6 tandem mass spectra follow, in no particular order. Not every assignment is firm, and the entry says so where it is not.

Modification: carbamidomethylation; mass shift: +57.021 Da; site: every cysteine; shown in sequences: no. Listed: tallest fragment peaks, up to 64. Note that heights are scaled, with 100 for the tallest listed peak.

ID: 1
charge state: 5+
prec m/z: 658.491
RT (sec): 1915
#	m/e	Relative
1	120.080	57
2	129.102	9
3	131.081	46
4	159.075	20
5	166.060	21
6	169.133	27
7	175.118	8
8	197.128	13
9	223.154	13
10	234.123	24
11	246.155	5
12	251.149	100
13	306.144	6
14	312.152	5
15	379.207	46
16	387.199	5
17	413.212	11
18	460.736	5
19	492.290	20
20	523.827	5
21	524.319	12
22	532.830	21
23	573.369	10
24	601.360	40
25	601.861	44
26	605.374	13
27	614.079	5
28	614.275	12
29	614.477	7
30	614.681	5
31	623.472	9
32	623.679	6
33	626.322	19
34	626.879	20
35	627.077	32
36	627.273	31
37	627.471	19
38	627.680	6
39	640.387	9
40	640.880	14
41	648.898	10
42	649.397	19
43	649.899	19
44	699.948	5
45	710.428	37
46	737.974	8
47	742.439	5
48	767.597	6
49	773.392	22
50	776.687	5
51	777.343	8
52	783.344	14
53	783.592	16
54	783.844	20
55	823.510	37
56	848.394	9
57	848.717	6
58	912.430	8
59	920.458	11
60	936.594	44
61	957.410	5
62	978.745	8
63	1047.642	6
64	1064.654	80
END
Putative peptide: SAPVDEM[Oxidation]SQDQKDM[Oxidation]ESDKDSLFFNVHEK
Confidence: 0.90
Next best: none in contention
Assigned peaks: imm F = 120.080, y1-H2O = 129.102, a2 = 131.081, b2 = 159.075, y6 2+ = 387.199, y3 = 413.212, y7 2+ = 460.736, y5 = 626.322, y26 5+ = 626.879, y26 5+ isotope = 627.077, y26 5+ 2nd isotope = 627.273, y26 5+ 3rd isotope = 627.471, y6 = 773.392, y19 3+ = 776.687, y21 3+ = 848.394, y15-H2O 2+ = 912.430, y7 = 920.458, y24 3+ = 978.745

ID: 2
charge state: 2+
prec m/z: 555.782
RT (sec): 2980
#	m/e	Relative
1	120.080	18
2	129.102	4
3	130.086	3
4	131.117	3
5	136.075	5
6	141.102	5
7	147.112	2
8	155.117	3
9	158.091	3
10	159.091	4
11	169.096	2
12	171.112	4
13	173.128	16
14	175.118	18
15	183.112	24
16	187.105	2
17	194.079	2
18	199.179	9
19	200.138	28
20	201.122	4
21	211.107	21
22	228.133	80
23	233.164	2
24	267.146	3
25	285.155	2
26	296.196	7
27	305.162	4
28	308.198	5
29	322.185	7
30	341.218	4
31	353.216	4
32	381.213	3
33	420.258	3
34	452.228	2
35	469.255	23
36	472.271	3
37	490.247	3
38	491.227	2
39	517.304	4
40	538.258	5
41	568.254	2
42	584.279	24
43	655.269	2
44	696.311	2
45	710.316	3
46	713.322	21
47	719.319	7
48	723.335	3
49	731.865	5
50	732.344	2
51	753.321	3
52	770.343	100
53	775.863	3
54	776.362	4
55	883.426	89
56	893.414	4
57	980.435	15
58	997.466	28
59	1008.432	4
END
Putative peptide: LNLGEDFFR
Confidence: 0.99
Next best: none in contention
Assigned peaks: imm F = 120.080, y1-NH3 = 158.091, int(LG) = 171.112, y1 = 175.118, a2 = 200.138, b2-NH3 = 211.107, b2 = 228.133, int(NLG) = 285.155, y2-NH3 = 305.162, y2 = 322.185, b3 = 341.218, b4-NH3 = 381.213, y3-NH3 = 452.228, y3 = 469.255, y4 = 584.279, y5 = 713.322, y6-NH3 = 753.321, y6 = 770.343, y7 = 883.426, y8-NH3 = 980.435, y8 = 997.466

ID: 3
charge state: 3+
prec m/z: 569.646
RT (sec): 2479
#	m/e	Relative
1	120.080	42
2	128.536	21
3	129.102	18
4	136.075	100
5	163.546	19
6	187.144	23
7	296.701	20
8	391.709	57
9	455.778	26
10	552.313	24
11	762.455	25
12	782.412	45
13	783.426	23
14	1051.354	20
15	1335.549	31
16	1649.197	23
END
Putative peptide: IGPNGLPIYPGQQQPK
Confidence: 0.60
Next best: other (confidence 0.40)
Assigned peaks: y1-H2O = 129.102, imm Y = 136.075, y7 2+ = 391.709, b6 = 552.313, b8 = 762.455, y7 = 782.412

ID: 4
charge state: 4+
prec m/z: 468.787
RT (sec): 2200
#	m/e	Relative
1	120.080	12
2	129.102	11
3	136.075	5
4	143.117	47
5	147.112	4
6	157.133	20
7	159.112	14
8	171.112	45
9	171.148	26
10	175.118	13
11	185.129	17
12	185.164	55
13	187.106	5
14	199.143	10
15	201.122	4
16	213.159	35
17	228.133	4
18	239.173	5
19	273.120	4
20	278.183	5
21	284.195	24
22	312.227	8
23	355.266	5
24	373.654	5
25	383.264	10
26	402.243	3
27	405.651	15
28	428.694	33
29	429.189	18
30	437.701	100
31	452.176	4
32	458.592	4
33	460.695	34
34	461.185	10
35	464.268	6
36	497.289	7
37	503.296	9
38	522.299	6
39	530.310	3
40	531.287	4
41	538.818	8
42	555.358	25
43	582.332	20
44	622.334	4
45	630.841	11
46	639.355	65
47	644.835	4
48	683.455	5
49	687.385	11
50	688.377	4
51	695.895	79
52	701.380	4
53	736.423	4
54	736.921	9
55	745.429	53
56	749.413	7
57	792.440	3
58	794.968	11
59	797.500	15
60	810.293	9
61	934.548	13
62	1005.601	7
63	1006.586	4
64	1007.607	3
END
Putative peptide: VALVVLNSAAHNKPALVR
Confidence: 0.99
Next best: none in contention
Assigned peaks: a2 = 143.117, int(AL-CO) = 157.133, b2 = 171.112, int(VV-CO) = 171.148, y1 = 175.118, int(AL) = 185.129, int(LV-CO) = 185.164, int(VV) = 199.143, int(LV) = 213.159, int(LN) = 228.133, int(NSA) = 273.120, y5 2+ = 278.183, b3 = 284.195, int(LVV) = 312.227, a4 = 355.266, b4 = 383.264, y13 3+ = 464.268, y14 3+ = 497.289, y9 2+ = 503.296, y15 3+ = 530.310, y10 2+ = 538.818, y5 = 555.358, y11 2+ = 582.332, y12-NH3 2+ = 630.841, y12 2+ = 639.355, y6 = 683.455, y13-NH3 2+ = 687.385, y13 2+ = 695.895, y14-H2O 2+ = 736.423, y14-NH3 2+ = 736.921, y14 2+ = 745.429, y15 2+ = 794.968, y7 = 797.500, y8 = 934.548

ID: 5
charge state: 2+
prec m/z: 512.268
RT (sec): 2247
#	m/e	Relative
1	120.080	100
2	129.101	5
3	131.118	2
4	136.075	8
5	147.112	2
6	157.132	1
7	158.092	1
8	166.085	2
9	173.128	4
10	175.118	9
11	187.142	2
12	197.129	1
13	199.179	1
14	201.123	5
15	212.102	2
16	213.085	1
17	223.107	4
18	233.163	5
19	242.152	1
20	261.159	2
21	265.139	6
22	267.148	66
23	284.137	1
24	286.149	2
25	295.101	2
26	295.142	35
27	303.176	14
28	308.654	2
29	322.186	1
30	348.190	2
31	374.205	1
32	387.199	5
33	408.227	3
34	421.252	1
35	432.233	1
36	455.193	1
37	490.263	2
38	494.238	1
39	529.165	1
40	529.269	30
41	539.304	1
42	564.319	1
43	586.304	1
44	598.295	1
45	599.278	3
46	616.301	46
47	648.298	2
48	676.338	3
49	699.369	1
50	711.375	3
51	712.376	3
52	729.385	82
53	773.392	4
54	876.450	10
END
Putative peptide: FFLSPEQR
Confidence: 0.99
Next best: none in contention
Assigned peaks: imm F = 120.080, y1-NH3 = 158.092, int(LS-CO) = 173.128, y1 = 175.118, int(LS) = 201.123, int(FL-CO) = 233.163, int(FL) = 261.159, y4 2+ = 265.139, a2 = 267.148, y2-NH3 = 286.149, b2 = 295.142, y2 = 303.176, y5 2+ = 308.654, int(FLS) = 348.190, b3 = 408.227, y4 = 529.269, y5-H2O = 598.295, y5-NH3 = 599.278, y5 = 616.301, y6-H2O = 711.375, y6 = 729.385, y7 = 876.450

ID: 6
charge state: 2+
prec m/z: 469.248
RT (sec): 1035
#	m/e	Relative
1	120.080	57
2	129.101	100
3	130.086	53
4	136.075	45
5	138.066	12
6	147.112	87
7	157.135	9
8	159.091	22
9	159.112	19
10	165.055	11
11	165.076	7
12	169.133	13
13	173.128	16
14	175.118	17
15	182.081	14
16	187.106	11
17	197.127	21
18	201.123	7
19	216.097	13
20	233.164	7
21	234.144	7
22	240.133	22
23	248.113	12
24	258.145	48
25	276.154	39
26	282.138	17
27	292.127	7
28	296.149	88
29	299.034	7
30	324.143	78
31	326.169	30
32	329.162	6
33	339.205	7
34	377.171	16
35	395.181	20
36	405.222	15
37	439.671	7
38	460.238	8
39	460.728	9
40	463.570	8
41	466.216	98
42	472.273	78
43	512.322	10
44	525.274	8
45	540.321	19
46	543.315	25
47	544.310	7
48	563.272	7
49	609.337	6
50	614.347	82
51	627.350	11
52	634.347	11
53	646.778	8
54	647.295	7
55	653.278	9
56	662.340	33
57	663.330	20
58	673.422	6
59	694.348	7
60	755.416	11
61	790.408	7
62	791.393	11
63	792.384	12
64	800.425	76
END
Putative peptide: HWAAPVEK
Confidence: 0.99
Next best: none in contention
Assigned peaks: y1-H2O = 129.101, y1-NH3 = 130.086, y1 = 147.112, imm W = 159.091, int(PV-CO) = 169.133, int(PV) = 197.127, int(AAP) = 240.133, y2-H2O = 258.145, y2 = 276.154, b5 2+ = 282.138, a2 = 296.149, b2 = 324.143, int(PVE) = 326.169, b3-H2O = 377.171, b3 = 395.181, p-H2O 2+ = 460.238, p-NH3 2+ = 460.728, b4 = 466.216, y4 = 472.273, y5 = 543.315, b5 = 563.272, y6 = 614.347, a6 = 634.347, b6 = 662.340, y7 = 800.425

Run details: The material is from Caenorhabditis elegans. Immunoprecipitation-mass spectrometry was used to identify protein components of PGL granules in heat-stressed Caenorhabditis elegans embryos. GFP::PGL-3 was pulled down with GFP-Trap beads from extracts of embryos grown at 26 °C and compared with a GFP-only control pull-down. The sample: material: embryos; treatment: heat stress (26 °C); extract: GFP-Trap immunoprecipitation. Digestion enzyme: trypsin. Instrument used: Orbitrap Exploris 480. Fragmentation used: HCD.